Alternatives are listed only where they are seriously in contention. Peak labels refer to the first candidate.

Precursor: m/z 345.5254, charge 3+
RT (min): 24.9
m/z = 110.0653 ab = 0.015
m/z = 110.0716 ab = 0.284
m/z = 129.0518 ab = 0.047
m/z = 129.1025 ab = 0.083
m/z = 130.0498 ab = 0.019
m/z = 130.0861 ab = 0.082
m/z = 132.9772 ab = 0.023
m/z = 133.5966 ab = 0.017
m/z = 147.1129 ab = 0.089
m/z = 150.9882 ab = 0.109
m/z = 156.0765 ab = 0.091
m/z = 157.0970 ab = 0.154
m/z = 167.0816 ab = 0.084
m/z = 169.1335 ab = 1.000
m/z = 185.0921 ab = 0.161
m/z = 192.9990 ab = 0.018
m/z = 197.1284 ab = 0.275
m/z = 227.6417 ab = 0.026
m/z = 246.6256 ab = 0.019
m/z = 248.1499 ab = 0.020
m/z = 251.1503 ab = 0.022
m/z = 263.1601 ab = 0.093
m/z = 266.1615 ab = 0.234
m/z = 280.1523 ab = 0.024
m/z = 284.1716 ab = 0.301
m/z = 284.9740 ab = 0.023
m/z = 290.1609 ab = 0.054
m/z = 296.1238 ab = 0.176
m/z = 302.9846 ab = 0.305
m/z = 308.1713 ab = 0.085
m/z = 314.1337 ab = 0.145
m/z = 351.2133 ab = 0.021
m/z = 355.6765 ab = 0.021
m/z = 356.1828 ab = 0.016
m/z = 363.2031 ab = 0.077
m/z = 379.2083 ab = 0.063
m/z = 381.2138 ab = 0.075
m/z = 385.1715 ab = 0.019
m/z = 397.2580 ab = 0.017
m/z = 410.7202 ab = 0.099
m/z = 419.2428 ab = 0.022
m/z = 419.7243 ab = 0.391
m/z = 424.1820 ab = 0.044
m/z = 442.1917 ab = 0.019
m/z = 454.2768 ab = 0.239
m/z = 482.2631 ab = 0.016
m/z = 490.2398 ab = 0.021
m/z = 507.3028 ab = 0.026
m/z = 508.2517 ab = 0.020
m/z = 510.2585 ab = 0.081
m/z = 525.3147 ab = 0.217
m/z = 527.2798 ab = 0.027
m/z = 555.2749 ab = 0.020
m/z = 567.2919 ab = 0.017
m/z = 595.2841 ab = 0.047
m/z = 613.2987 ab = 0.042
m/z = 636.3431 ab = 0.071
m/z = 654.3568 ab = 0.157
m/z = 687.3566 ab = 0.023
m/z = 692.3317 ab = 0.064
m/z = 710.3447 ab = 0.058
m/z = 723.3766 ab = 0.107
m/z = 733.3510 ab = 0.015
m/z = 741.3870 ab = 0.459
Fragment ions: 169.1335 [a2], 741.3870 [y7], 419.7243 [y8++], 284.1716 [y2], 110.0716 [imm. H], 197.1284 [b2], 454.2768 [y4], 266.1615 [y2-H2O], 525.3147 [y5], 296.1238 [int(PSE-H2O)], 185.0921 [int(PS)], 654.3568 [y6], 157.0970 [int(PS-CO)], 314.1337 [int(PSE)], 723.3766 [y7-H2O], 410.7202 [y8-H2O++], 263.1601 [y5++], 147.1129 [y1], 308.1713 [int(GIH)], 167.0816 [int(PS-H2O)], 129.1025 [y1-H2O], 130.0861 [y1-NH3], 510.2585 [b5], 363.2031 [b4-H2O], 381.2138 [b4], 636.3431 [y6-H2O], 379.2083 [int(AGIH)], 227.6417 [y4++], 280.1523 [y8+++], 251.1503 [int(IH)], 555.2749 [int(PSEAGI)], 442.1917 [int(PSEAG)], 385.1715 [int(PSEA)], 397.2580 [y3], 482.2631 [a5]
Candidate sequences:
1. PVPSEAGIHK [99%]
Modifications: none; Precursor mass error: -1.2 ppm; Neutral mass: 1033.554 Da

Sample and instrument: Material from Homo sapiens was analysed. Fragmentation technique: HCD.